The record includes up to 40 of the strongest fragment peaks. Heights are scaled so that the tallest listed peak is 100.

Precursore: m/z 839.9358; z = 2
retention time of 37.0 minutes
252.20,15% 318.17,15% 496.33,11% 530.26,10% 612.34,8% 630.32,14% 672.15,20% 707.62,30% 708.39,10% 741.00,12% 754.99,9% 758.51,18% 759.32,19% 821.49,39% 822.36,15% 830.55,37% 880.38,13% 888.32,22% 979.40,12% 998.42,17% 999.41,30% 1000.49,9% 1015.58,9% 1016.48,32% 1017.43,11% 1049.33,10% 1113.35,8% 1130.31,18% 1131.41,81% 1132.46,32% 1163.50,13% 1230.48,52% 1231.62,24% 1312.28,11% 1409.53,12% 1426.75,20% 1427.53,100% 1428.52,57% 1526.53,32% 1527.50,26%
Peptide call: YTALVDQEEK[Label:13C(6)]EDVK[Label:13C(6)]
P(correct): 0.99
Calculated mass: 1677.8500 Da
Cleavages seen: 12 of 13
Protein match: ATP synthase peripheral stalk subunit d, mitochondrial (Atp5pd, Q9DCX2)
Residues the ladder does not order: E11-D12
Peaks accounted for:
y2 252.20
b3-H2O 318.17
y4 496.33
b5-H2O 530.26
y5-H2O 612.34
y5 630.32
y11(2+) 672.15
y12(2+) 707.62
y13(2+) 758.51
y6 759.32
prec-H2O(2+) 830.55
y7 888.32
y8-H2O 998.42
y8-NH3 999.41
y8-NH3 13C 1000.49
y8 1016.48
y8 13C 1017.43
b9 1049.33
y9-H2O 1113.35
y9 1131.41
y9 13C 1132.46
y10 1230.48
y10 13C 1231.62
b12-H2O 1409.53
b12 1427.53
b12 13C 1428.52
b13 1526.53
b13 13C 1527.50

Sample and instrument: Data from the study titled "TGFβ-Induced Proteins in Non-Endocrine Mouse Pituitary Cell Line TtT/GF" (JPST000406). Organism of origin: Mus musculus. Sample conditions: strain: TtT/GF; material: cultured cells; silac mix: vehicle (light) and SB431542 TGFβ receptor I inhibitor (heavy); fraction: fraction 2. The protease used was trypsin. Note that the instrument was LTQ Orbitrap. The fragment scans are low resolution (about ±0.5 m/z).